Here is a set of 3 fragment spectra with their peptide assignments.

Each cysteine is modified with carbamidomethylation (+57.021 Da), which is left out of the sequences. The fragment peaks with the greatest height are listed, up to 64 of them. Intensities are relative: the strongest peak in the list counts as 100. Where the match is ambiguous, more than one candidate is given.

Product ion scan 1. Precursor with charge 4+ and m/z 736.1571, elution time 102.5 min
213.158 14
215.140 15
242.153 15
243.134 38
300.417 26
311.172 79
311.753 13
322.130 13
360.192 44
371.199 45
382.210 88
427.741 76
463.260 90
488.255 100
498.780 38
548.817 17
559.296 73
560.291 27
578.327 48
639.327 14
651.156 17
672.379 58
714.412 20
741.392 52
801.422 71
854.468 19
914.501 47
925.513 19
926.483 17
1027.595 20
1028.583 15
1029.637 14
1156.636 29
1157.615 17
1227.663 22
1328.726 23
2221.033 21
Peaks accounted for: [(213.158, "internal VL"), (215.140, "internal LT"), (243.134, "internal LE"), (360.192, "internal PVY"), (382.210, "b5"), (488.255, "y5"), (559.296, "y6"), (578.327, "b7"), (672.379, "y7"), (741.392, "b8"), (801.422, "y8"), (854.468, "b9"), (914.501, "y9"), (925.513, "b10"), (1027.595, "y10"), (1156.636, "y11"), (1227.663, "y12"), (1328.726, "y13")]
Candidate: VGAGPPVYLAAVLEYLTAEILELAGNAAR (0.99)
Bonds covered: 14 of 28 | Source protein: Histone H2A (LOC103665058, A0A452V5Y3)

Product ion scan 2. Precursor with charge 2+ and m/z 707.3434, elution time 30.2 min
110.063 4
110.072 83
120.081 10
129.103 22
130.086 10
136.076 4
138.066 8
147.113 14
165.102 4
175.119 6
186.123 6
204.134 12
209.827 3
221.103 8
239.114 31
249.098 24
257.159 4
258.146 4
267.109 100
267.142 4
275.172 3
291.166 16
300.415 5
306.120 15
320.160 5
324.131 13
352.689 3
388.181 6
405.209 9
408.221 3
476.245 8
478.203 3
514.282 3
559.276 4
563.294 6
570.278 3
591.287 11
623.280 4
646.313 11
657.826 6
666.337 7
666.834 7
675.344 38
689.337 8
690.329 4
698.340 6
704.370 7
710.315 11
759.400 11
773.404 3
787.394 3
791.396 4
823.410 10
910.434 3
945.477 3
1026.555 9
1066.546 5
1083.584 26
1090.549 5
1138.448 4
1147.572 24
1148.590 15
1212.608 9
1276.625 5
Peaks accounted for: [(110.072, "immonium H"), (129.103, "y1-H2O"), (130.086, "y1-NH3"), (147.113, "y1"), (186.123, "y2-H2O"), (204.134, "y2"), (291.166, "y3"), (306.120, "b3-H2O"), (324.131, "b3"), (352.689, "b7^2+"), (388.181, "y4-NH3"), (405.209, "y4"), (476.245, "y5"), (478.203, "b5"), (563.294, "a6"), (591.287, "b6"), (623.280, "y6"), (646.313, "y7-CH4SO"), (675.344, "precursor-CH4SO^2+"), (698.340, "precursor-H2O^2+"), (704.370, "b7"), (710.315, "y7"), (759.400, "y8-CH4SO"), (791.396, "b8"), (945.477, "b10-CH4SO"), (1026.555, "y11-CH4SO"), (1090.549, "y11"), (1276.625, "y13")]
Candidate: HDAPGLLSM[+15.9949]ANSGK (0.99)
Bonds covered: 11 of 13 | Source protein: Peptidyl-prolyl cis-trans isomerase (LOC103509525, A0A1S3D1M1)

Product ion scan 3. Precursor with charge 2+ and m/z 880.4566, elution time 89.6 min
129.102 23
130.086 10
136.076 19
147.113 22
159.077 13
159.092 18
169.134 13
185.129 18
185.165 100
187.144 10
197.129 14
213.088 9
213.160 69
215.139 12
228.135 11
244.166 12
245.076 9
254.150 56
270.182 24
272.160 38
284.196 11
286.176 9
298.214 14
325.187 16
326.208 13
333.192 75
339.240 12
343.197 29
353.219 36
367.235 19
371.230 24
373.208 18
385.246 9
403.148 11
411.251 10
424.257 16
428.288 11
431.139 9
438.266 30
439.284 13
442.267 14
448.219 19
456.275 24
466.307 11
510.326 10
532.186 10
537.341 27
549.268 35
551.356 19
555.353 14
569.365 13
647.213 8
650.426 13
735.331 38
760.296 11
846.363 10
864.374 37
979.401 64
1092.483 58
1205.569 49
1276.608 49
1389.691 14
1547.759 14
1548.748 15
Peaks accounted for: [(129.102, "y1-H2O"), (130.086, "y1-NH3"), (147.113, "y1"), (159.077, "internal GT"), (159.092, "immonium W"), (185.129, "internal LA"), (185.165, "a2"), (187.144, "internal TL-CO"), (197.129, "internal TL-H2O"), (213.160, "b2"), (215.139, "internal TL"), (245.076, "internal DE"), (254.150, "internal LGT-H2O"), (270.182, "b3"), (272.160, "internal LGT"), (286.176, "internal TLA"), (298.214, "internal LAL"), (333.192, "y2"), (343.197, "internal GTLA"), (353.219, "b4-H2O"), (371.230, "b4"), (385.246, "internal LGTL"), (403.148, "internal GETD"), (431.139, "internal DEGE"), (448.219, "y3"), (466.307, "b5-H2O"), (537.341, "b6-H2O"), (549.268, "y4"), (555.353, "b6"), (650.426, "b7-H2O"), (735.331, "y6"), (846.363, "y7-H2O"), (864.374, "y7"), (979.401, "y8"), (1092.483, "y9"), (1205.569, "y10"), (1276.608, "y11"), (1389.691, "y12"), (1547.759, "y14")]
Candidate: VLGTLALIDEGETDWK (0.99)
Bonds covered: 13 of 15 | Source protein: Inorganic pyrophosphatase 1 (pyp-1, Q18680)

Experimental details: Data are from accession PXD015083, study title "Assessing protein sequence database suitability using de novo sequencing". The study evaluates automated de novo peptide sequencing as a way to judge whether tandem mass spectra contain peptide spectra and whether a protein sequence database suits a sample from unsequenced species or mixed communities. Various samples were analysed, including human cells, nematodes, insects, cave bear bone, fish hydrogel and glacial silt; this run is the ampullae of Lorenzini hydrogel from a little skate. Protease: trypsin. Fragmentation was carried out by HCD.